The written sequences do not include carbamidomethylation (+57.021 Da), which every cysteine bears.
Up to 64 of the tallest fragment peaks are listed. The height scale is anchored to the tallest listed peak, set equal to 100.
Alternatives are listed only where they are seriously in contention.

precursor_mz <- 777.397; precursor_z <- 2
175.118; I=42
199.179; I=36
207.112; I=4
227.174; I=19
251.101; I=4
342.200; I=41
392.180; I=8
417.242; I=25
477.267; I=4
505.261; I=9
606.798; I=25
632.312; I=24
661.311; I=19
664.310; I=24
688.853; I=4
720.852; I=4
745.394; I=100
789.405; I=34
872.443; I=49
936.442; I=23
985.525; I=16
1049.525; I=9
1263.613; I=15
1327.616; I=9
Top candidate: LLDYLM(ox)KEDIER (secure, 99%)
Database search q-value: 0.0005 | Order taken from the database: E8-D9, I10-E11
Peaks accounted for: 175.118 is y1, 199.179 is a2, 227.174 is b2, 342.200 is b3, 392.180 is internal-LDY, 417.242 is y3, 477.267 is a4, 505.261 is b4, 606.798 is y9 2+, 632.312 is y10-CH4SO 2+, 661.311 is y5, 664.310 is y10 2+, 688.853 is y11-CH4SO 2+, 720.852 is y11 2+, 745.394 is p-CH4SO 2+, 789.405 is y6, 872.443 is y7-CH4SO, 936.442 is y7, 985.525 is y8-CH4SO, 1049.525 is y8, 1263.613 is y10-CH4SO, 1327.616 is y10

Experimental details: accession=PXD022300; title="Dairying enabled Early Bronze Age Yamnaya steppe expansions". Recorded for this sample: organism: Homo sapiens; material: dental calculus (ancient). The protease used was trypsin. MS instrument: Q Exactive HF.